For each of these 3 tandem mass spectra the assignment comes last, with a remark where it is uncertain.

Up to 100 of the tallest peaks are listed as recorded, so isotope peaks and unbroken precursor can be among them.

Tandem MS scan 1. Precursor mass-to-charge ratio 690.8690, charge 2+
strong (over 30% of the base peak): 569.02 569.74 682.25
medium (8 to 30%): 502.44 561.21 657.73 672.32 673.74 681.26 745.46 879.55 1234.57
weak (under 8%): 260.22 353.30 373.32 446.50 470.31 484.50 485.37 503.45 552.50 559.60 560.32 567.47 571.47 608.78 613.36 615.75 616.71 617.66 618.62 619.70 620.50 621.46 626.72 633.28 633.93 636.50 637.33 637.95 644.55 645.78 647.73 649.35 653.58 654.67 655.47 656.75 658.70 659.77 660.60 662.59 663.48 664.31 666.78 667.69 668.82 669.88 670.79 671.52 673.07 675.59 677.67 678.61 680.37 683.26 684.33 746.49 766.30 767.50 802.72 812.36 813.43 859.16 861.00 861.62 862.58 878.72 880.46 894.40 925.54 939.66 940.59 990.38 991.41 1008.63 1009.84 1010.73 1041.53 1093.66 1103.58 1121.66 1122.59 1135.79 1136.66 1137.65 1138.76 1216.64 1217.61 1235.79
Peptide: ELQAH[Carbamidomethyl]GADELLK
Posterior probability: 75%
Close rivals: none
Ion assignments:
502.44,y4
745.46,y7 +GAD
939.66,y8 +H[Carbamidomethyl]
1010.73,y9 +A
569.74,y10 2+ +Q
636.50,b5
879.55,b8 +GAD
1008.63,b9 +E
485.37,y4-NH3
671.52,y6-NH3
1103.58,b10-H2O
1216.64,b11-H2O
561.21,y10-H2O 2+ or b10 2+
682.25,p-H2O 2+
503.45,y4 iso1
880.46,b8 iso1
940.59,y8 iso1

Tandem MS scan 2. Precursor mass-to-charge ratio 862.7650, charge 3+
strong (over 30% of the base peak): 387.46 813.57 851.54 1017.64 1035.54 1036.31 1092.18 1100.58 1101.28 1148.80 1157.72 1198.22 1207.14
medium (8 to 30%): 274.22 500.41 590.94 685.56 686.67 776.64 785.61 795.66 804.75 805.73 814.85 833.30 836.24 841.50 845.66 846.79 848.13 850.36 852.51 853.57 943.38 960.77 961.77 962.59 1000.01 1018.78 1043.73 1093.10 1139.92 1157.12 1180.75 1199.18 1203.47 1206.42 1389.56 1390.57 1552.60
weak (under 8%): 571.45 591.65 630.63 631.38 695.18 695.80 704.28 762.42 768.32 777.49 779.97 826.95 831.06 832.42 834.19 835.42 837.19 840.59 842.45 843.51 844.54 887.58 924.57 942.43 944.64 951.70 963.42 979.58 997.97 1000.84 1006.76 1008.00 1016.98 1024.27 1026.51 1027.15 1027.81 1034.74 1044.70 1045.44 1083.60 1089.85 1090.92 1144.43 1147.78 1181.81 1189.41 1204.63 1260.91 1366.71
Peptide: [Carbamidomethyl]-QNC[Carbamidomethyl]DQFEKLGEYGFQNALIVR
Posterior probability: 60%
Close rivals: QNC[Carbamidomethyl]D[Carbamidomethyl]QFEKLGEYGFQNALIVR (15%)
Too few site-determining ions to place the modification firmly.
Ion assignments, assuming the first:
274.22,y2 +VR
387.46,y3 +I
500.41,y4 +L
571.45,y5 +A
685.56,y6 +N
813.57,y7 +Q
960.77,y8 +F
1017.64,y9 +G
1180.75,y10 +Y
590.94,y10 2+
1366.71,y12 +GE
804.75,y14 2+ +KL
1006.76,y17 2+ +QFE
850.36,b6
979.58,b7 +E
785.61,b12 2+
887.58,b14 2+ +GF
951.70,b15 2+ +Q
1100.58,b18 2+ +NAL
1157.12,b19 2+ +I
832.42,b6-H2O
833.30,b6-NH3
776.64,b12-H2O 2+
686.67,y6 iso1
834.19,b6-NH3 iso1
1018.78,y9 iso1
1181.81,y10 iso1

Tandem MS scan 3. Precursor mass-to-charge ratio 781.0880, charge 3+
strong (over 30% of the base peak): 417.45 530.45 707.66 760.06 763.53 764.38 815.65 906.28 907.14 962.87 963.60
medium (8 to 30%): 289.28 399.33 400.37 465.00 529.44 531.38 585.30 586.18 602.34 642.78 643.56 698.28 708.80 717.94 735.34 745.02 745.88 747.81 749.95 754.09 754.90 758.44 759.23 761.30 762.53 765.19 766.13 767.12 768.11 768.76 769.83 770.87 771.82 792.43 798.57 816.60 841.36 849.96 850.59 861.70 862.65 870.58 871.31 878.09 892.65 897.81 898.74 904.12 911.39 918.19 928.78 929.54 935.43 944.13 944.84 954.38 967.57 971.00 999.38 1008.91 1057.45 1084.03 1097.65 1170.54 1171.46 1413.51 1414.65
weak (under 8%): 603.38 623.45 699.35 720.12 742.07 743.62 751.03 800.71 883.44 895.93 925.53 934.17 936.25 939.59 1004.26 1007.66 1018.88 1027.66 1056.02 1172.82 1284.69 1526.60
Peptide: [Carbamidomethyl]-VGIGAFPTEQINEIGDLLQNR
Posterior probability: 50%
Close rivals: none
Ion assignments:
289.28,y2 +NR
417.45,y3 +Q
530.45,y4 +L
643.56,y5 +L
758.44,y6 +D
815.65,y7 +G
928.78,y8 +I
465.00,y8 2+
771.82,y13 2+
870.58,y15 2+ +PT
944.13,y16 2+ +F
602.34,b6
800.71,b8 +PT
1170.54,b11 +EQI
707.66,b13 2+ +NE
764.38,b14 2+ +I
792.43,b15 2+ +G
849.96,b16 2+ +D
906.28,b17 2+ +L
962.87,b18 2+ +L
399.33,y3-H2O
798.57,y7-NH3
529.44,b10 2+ or y9 2+
642.78,y11 2+ or b12 2+
1057.45,b10 or y9
531.38,y4 iso1
603.38,b6 iso1
816.60,y7 iso1

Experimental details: Sampled organism(s): Mus musculus. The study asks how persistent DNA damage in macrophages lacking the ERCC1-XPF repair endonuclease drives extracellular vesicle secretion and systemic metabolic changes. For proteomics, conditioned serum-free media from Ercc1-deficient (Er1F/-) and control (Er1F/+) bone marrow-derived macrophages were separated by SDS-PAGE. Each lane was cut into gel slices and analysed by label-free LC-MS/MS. Enzyme: trypsin. What were the spectra measured on? LTQ Orbitrap. Expect fragment mass errors of up to 0.5 m/z.